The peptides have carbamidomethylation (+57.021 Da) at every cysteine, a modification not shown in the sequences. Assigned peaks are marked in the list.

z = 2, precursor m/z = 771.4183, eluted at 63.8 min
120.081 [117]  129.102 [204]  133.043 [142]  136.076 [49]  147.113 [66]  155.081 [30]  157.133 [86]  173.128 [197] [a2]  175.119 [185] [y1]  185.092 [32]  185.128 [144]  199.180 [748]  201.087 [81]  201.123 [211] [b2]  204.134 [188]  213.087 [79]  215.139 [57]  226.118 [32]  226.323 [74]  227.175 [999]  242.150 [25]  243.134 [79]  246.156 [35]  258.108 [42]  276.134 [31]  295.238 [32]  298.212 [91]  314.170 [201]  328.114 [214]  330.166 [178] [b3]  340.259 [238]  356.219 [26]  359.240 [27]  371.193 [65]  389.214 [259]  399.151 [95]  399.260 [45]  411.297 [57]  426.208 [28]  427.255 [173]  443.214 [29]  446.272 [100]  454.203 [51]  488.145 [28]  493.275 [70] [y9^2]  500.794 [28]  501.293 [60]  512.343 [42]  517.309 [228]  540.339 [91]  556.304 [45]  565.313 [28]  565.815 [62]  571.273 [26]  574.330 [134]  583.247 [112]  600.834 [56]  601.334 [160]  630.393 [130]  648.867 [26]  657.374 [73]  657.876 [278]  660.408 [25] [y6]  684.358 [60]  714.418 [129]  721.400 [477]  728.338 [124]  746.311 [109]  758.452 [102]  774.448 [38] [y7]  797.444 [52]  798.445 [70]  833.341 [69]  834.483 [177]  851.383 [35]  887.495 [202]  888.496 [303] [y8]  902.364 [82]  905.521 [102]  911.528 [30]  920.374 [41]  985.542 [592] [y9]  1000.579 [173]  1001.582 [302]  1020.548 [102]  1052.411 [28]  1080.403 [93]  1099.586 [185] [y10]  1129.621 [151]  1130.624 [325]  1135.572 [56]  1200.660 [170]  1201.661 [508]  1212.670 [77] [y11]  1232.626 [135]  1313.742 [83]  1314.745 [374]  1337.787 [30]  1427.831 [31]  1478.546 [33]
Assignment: SLELNPNNSTALLR (prob. 0.99)
Calculated monoisotopic mass: 1540.8209 Da
Share of listed intensity explained: 16%
Cleavages seen: 8 of 13
Neutral mass: 1540.822 Da
Likely interfering peptide: SGTAHEYSSCPDDAIFQSLAR (3+, m/z 771.35): y2 246.156, y3 359.240, y4 446.272, b5 454.203, y5 574.330, b6 583.247, y6 721.400, b7 746.311, b8 833.341, y7 834.483, y8 905.521, b9 920.374, y9 1020.548, b10 1080.403, y10 1135.572, y11 1232.626, b14 1478.546

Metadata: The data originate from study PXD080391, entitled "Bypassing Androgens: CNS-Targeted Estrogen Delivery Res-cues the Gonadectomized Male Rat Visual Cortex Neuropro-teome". The biological source of the sample is Rattus norvegicus. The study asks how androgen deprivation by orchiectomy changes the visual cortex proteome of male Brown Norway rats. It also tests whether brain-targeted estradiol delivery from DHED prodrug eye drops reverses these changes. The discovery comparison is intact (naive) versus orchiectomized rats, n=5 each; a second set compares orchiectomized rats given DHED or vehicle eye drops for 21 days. Experimental condition: strain: Brown Norway; material: visual cortex. Digest: trypsin. MS instrument: Orbitrap Exploris 480.